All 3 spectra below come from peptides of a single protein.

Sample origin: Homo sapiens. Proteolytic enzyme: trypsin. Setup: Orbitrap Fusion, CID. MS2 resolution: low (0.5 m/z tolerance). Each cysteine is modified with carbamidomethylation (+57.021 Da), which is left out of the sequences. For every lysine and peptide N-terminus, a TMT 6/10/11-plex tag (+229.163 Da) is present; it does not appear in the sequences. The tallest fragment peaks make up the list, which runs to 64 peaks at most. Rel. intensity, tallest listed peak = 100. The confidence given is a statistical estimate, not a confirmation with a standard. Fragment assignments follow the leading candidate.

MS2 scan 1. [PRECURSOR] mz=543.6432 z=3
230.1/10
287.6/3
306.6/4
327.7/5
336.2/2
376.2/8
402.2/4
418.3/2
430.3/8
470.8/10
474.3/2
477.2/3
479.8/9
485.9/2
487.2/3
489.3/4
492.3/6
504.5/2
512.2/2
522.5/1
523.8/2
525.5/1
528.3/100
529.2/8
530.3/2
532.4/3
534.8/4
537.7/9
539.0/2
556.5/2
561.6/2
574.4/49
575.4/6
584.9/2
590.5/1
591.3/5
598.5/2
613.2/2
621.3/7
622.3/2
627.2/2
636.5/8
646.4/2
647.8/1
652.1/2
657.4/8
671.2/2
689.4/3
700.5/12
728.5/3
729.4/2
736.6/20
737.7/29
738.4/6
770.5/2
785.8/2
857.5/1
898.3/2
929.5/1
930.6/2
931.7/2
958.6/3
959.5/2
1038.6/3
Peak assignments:
m/z 376.2: y1 +K
m/z 574.4: y3 +PT
m/z 689.4: y4 +D
m/z 474.3: b2 +PF
m/z 621.3: b3 +F
m/z 470.8: b5(2+) +YR
m/z 528.3: b6(2+) +D
m/z 1038.6: b6-17
m/z 537.7: precursor-18(3+)
m/z 575.4: y3+i
m/z 622.3: b3+i
Sequences that fit:
* PFFYRDPTK (99%)

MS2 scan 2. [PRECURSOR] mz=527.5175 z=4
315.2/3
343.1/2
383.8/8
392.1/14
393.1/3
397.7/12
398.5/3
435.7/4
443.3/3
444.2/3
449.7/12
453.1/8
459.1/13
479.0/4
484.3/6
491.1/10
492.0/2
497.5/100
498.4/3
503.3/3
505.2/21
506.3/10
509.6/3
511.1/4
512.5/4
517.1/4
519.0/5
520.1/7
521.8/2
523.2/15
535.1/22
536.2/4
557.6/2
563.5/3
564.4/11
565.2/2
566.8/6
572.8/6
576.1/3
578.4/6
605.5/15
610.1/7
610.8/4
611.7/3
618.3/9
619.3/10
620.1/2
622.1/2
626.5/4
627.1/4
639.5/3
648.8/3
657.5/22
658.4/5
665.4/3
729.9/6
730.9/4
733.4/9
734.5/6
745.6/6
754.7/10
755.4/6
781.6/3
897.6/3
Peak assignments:
m/z 392.1: y3 +GCR
m/z 505.2: y4 +L
m/z 618.3: y5 +L
m/z 733.4: y6 +D
m/z 564.4: y10(2+)
m/z 657.5: y11(2+) +W
m/z 754.7: y13(2+) +GH
m/z 503.3: b2 +CL
m/z 397.7: b5(2+) +PGH
m/z 619.3: b9(2+)
m/z 459.1: b10(3+) +H
m/z 497.5: b11(3+) +D
m/z 523.2: precursor-18(4+)
m/z 393.1: y3+i
m/z 506.3: y4+i
m/z 734.5: y6+i
Sequences that fit:
* CLPGHWGLSHDLLGCR (99%)

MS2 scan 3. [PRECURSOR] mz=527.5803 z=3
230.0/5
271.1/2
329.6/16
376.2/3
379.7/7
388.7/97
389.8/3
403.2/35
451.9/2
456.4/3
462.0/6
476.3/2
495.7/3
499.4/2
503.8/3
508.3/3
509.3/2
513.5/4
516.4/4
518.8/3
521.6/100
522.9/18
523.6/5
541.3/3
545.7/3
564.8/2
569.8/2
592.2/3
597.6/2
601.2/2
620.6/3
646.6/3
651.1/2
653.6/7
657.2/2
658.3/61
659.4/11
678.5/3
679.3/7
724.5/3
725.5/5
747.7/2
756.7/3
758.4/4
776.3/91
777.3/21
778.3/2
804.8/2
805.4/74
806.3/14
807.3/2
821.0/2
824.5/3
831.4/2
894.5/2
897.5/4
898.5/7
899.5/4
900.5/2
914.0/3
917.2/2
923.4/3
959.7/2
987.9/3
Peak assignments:
m/z 592.2: y4
m/z 679.3: y5 +S
m/z 776.3: y6 +P
m/z 388.7: y6(2+)
m/z 923.4: y7 +F
m/z 601.2: b3 +GQW
m/z 658.3: b4 +G
m/z 329.6: b4(2+)
m/z 805.4: b5 +F
m/z 403.2: b5(2+)
m/z 521.6: precursor-18(3+)
m/z 659.4: b4+i
m/z 777.3: y6+i
m/z 806.3: b5+i
Sequences that fit:
* GQWGFPSCRPC (99%)

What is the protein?
Laminin subunit beta-2 (LAMB2, P55268).